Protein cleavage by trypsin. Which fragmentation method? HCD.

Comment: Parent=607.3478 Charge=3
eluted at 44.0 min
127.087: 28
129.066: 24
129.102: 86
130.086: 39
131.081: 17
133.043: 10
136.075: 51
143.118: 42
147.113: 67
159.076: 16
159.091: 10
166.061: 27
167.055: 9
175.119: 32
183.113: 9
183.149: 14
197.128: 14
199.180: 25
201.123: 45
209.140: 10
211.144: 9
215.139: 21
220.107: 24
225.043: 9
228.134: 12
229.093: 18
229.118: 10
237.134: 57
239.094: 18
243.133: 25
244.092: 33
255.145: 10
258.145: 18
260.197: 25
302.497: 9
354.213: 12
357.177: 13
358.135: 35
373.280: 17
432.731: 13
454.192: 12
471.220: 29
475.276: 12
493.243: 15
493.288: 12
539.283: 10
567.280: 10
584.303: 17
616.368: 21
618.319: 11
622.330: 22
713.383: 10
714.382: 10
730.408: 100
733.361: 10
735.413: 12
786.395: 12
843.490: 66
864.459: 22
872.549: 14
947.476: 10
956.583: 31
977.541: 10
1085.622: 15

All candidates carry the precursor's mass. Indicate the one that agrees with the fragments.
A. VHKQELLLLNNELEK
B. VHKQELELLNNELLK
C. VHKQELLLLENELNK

Answer: B, VHKQELELLNNELLK.

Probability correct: 0.99
Annotated peaks: 730.408: y6+, 129.102: y1-H2O+, 147.113: y1+, 843.490: y7+, 237.134: b2+, 130.086: y1-NH3+, 358.135: internal-NNE, 956.583: y8+, 471.220: internal-LNNE, 260.197: y2+, 864.459: b7+, 622.330: b5+, 616.368: y5+, 373.280: y3+, 1085.622: y9+, 432.731: b7++, 357.177: internal-NEL, 735.413: b6+, 493.288: b4+, 475.276: b4-H2O+, 977.541: b8+, 209.140: a2+, 713.383: y6-NH3+